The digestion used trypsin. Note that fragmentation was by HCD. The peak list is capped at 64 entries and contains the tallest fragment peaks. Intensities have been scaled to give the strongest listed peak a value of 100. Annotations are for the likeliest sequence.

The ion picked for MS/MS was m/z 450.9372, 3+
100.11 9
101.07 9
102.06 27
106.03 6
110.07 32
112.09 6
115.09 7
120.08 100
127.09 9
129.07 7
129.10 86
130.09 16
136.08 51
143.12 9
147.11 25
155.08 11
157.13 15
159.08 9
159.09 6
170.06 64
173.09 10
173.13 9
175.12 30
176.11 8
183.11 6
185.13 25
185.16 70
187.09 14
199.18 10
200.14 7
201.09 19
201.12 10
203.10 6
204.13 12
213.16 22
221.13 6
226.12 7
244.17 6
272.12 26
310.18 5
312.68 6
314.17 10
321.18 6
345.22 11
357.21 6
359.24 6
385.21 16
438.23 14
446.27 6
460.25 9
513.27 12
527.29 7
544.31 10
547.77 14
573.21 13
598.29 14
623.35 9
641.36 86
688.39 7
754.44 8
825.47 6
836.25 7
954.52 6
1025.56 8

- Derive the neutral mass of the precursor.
  Result 1349.790 Da; calc: (m/z − 1.00728) × 3.

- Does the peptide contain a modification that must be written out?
  No, none to report.

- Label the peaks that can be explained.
  147.11  y1+ +K
204.13  y2+ +G
544.31  y5+ +PKD
641.36  y6+ +P
321.18  y6++
754.44  y7+ +L
825.47  y8+ +A
954.52  y9+ +E
1025.56  y10+ +A
213.16  b2+ +VI
129.10  y1-H2O+
130.09  y1-NH3+
527.29  y5-NH3+
623.35  y6-H2O+
312.68  y6-NH3++
185.16  a2+
272.12  int(AEA)
314.17  int(IAE)
385.21  int(IAEA)
438.23  int(PPKD)
102.06  immonium E

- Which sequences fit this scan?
  VIIAEALPPKDGK
Match probability: 0.99

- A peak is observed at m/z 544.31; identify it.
  For m/z 544.31, the assignment is y5+: the last 5 residues (PKDGK), charge 1+.

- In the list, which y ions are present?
  y1, y2, y5, y6, y7, y8, y9 and y10.

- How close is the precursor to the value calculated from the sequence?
  The error is -1.5 ppm relative to the theoretical m/z of 450.9379.

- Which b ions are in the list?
  b2.